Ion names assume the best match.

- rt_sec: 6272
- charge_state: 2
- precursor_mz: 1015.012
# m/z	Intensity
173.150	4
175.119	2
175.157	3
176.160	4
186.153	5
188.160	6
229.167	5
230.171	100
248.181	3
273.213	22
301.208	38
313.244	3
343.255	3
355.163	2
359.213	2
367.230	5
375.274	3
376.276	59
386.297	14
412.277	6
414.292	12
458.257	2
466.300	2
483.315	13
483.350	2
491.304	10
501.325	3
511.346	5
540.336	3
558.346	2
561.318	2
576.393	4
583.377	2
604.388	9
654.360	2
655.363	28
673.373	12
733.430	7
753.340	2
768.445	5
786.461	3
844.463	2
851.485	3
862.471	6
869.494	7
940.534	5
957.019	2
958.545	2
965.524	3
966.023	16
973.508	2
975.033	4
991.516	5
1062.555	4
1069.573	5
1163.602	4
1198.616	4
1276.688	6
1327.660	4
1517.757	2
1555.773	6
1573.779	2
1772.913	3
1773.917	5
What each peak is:
mz,ion
230.171,intact tag
273.213,a1
301.208,b1
376.276,y1
386.297,a2
414.292,b2
483.315,b3-H3PO4
491.304,y2
540.336,b4-H3PO4
604.388,y3
655.363,b5-H3PO4
733.430,y4
753.340,b5
768.445,b6-H3PO4
844.463,y5-H2O
862.471,y5
869.494,b7-H3PO4
940.534,b8-H3PO4
966.023,prec-H3PO4++
973.508,y6-H2O
991.516,y6
1062.555,y7
1069.573,b9-H3PO4
1163.602,y8
1198.616,b10-H3PO4
1276.688,y9
1327.660,b11-H3PO4
1517.757,y12-H3PO4
1555.773,b13-H3PO4
Best match: [+229.1629]-AIS[+79.9663]GDLTAEEELDK[+229.1629]
Match probability: 0.98
PTMs: a TMT 6/10/11-plex tag on the N-terminus, phosphorylation on S3 and a TMT 6/10/11-plex tag on K14
Chemical formula: C78[13C]8H144N17[15N]2O34P
Matched intensity: 76%
Bond coverage: 11 of 13
Taxon: Mus musculus
Residues whose order the peaks leave open: S3-D5

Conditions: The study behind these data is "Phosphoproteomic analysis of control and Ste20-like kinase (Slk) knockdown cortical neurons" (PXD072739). Sampled organism(s): Mus musculus. Experimental condition: material: cultured cortical neurons; time: 14-15 days in vitro; medium: Basal Medium Eagle with B-27, FBS, glucose, L-glutamine; extract: phosphopeptide enrichment; mixed conditions: control vector (channels 126-128C) and Slk knockdown shRNA (channels 129N-131). Digest: trypsin. MS instrument: Q Exactive | fragmentation: HCD.